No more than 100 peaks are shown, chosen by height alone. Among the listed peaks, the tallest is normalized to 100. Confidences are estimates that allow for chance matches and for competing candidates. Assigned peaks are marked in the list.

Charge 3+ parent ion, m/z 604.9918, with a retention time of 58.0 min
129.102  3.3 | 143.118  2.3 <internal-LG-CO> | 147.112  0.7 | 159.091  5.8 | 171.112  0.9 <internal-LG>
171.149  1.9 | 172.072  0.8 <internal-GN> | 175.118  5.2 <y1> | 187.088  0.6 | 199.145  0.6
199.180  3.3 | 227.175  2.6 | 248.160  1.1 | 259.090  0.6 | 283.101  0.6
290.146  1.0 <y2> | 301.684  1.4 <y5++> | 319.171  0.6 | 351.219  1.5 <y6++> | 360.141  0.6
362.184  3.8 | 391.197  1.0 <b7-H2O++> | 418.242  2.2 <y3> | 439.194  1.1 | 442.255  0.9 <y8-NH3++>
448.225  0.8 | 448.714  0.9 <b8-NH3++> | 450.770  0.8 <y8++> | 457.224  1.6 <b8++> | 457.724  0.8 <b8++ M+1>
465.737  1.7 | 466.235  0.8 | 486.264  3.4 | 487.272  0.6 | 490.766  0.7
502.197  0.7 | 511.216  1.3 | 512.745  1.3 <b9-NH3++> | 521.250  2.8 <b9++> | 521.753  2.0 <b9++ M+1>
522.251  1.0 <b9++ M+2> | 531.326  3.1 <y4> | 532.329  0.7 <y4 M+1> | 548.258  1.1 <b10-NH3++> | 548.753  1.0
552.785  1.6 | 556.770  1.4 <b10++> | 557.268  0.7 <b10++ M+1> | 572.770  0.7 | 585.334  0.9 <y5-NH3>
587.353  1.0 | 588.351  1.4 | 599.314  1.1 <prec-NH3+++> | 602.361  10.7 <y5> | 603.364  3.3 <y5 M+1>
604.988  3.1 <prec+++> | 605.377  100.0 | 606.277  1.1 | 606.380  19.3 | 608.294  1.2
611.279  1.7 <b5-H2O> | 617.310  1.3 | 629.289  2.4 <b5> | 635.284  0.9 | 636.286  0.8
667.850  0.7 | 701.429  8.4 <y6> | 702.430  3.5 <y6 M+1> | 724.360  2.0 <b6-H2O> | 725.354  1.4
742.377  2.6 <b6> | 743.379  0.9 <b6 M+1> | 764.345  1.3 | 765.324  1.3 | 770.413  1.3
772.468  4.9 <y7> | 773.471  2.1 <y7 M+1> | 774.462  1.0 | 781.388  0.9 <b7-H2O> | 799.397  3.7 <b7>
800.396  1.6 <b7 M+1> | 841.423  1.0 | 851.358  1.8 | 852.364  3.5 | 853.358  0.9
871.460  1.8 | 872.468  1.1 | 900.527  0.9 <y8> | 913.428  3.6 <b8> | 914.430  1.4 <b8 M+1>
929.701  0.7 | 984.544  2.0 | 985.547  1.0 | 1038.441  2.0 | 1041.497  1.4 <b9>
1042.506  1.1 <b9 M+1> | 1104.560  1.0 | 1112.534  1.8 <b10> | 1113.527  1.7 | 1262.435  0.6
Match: ELRDDLGNQAVALKDR 0.99
Mods: none | Precursor error: +2.5 ppm | Backbone bonds with an ion: 11 of 15 | From protein: YtxH domain-containing protein (BATR1942_12695, A0ABM5M045) | Residues: 36-51 | Neutral mass: 1811.954 Da

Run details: Derived from Bacillus atrophaeus ATCC 9372. Sample conditions: strain: ATCC 9372; material: spores; extract: SDS-PAGE single band, trypsin digest. Protease: trypsin. The instrument used was Q Exactive HF.